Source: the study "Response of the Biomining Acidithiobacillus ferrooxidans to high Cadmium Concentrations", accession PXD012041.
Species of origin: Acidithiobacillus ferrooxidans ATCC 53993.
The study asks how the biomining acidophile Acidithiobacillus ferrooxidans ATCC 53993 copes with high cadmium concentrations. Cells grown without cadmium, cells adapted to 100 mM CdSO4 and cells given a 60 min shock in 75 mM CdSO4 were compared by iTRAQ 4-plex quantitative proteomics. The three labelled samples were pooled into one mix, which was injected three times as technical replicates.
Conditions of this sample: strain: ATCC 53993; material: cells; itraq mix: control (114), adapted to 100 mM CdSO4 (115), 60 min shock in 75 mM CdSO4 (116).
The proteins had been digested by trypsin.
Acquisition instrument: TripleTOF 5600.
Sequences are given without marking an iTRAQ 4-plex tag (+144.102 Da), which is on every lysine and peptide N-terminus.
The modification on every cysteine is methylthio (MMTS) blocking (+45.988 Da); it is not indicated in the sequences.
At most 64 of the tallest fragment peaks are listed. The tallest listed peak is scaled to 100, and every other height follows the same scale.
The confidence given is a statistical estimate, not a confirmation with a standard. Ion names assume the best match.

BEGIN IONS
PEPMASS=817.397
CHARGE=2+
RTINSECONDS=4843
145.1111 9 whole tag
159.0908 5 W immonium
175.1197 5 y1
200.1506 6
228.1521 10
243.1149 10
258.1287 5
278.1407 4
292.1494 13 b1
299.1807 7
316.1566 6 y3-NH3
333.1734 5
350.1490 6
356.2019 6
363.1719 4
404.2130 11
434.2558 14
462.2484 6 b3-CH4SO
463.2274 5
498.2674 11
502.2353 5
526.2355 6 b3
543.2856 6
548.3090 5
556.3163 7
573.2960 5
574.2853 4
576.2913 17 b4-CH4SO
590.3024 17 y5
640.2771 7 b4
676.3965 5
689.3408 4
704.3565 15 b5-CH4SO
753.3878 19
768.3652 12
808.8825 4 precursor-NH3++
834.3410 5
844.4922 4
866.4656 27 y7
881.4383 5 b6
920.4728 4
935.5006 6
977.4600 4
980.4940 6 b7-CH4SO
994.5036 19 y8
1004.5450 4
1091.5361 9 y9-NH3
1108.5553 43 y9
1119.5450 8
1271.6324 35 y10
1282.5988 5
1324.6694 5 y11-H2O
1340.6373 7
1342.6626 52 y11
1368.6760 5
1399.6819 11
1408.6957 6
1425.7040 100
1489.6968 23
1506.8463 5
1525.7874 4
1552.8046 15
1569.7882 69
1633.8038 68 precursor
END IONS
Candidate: M(ox)AYNQLYWASAR (confidence 99%)
Mods: oxidation on M1
Calculated monoisotopic mass: 1632.7840 Da
Protein: NAD(P)/FAD-dependent oxidoreductase (DN052_09350, A0A2W1K2S0)
Location: 365-376
Protein's organism: Acidithiobacillus ferrooxidans